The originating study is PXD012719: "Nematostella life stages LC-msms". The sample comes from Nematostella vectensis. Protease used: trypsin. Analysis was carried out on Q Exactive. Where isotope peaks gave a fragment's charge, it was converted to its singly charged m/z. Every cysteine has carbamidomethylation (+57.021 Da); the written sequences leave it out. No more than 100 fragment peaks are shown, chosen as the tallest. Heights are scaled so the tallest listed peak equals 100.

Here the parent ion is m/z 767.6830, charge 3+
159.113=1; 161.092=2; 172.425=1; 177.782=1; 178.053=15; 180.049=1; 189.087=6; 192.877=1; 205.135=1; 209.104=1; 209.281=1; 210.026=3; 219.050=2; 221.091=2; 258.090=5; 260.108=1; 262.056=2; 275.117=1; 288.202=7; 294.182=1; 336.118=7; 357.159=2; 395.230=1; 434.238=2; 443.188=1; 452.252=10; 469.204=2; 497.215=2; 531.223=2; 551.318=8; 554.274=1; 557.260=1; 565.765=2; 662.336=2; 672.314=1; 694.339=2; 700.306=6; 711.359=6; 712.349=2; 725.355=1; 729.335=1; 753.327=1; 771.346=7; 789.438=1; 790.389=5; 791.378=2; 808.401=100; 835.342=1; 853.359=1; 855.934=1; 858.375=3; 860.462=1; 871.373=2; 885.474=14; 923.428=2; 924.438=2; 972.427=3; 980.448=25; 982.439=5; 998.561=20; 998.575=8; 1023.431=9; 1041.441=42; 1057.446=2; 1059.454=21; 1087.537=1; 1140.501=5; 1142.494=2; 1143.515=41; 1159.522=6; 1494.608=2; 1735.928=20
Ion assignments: 808.40 = y7 | 1041.44 = b10-H2O | 1143.52 = y10 | 980.45 = y9 | 1059.45 = b10 | 452.25 = y4 | 551.32 = y5 | 771.35 = b7 | 336.12 = int. YGD | 711.36 = y6 | 700.31 = b6 | 189.09 = b2 | 1140.50 = b11-H2O | 258.09 = int. PC | 790.39 = y7-H2O | 858.38 = b8 | 972.43 = b9 | 434.24 = y4-H2O | 161.09 = a2 | 221.09 = int. YG | 791.38 = y7-NH3 | 357.16 = int. PCV | 923.43 = y8 | 395.23 = y3 | 672.31 = a6 | 753.33 = b7-H2O | 260.11 = int. CV | 294.18 = y2 | 209.10 = int. HA
Top hit: TSCTLHASNSVYGDPCVGTFK
Confidence: 0.99
Modified residues: only the fixed ones
Calculated mass: 2300.0202 Da
Mass error: +3.0 ppm
Explained intensity: 67%
Cleavages seen: 15 of 20
Source protein: SUEL-type lectin domain-containing protein (NEMVEDRAFT_v1g124712, A7SND5)
Organism: Nematostella vectensis
Neutral mass: 2300.027 Da